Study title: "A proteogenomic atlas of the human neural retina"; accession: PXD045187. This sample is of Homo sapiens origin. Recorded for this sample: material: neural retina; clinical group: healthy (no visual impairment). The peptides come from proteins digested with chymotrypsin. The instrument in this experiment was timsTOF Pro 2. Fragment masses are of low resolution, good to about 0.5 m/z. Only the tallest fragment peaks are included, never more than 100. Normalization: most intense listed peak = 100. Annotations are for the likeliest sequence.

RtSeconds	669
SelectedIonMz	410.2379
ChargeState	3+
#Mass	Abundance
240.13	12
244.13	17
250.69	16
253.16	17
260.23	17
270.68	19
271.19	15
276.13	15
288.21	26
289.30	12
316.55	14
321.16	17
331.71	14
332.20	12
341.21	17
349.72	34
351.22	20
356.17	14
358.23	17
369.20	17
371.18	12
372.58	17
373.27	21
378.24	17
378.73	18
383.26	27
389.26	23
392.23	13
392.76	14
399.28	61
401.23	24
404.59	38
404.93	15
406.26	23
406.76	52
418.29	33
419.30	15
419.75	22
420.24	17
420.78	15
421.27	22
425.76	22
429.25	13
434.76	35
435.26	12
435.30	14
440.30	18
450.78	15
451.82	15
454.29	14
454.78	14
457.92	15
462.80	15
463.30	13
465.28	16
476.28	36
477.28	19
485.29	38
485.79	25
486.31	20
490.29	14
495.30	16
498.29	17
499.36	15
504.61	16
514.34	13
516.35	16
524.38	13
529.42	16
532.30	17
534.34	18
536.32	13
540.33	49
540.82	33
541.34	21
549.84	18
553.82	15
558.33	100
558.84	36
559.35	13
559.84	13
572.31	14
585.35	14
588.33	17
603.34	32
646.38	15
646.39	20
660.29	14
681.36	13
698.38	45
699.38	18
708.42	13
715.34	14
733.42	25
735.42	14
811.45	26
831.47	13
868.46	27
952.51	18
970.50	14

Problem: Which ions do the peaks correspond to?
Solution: 260.23: y2, 418.29: y4, 646.39: y6, 733.42: y7, 271.19: b2, 399.28: b3, 698.38: b6, 349.72: b6^2+, 811.45: b7, 406.26: b7^2+, 868.46: b8, 434.76: b8^2+, 485.29: b9^2+, 401.23: y4-17, 253.16: b2-18, 476.28: b9-18^2+, 540.33: b10-18^2+, 404.59: precursor-18^3+, 699.38: b6 isotope

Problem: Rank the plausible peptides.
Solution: RNKPSDLGTKL, 0.99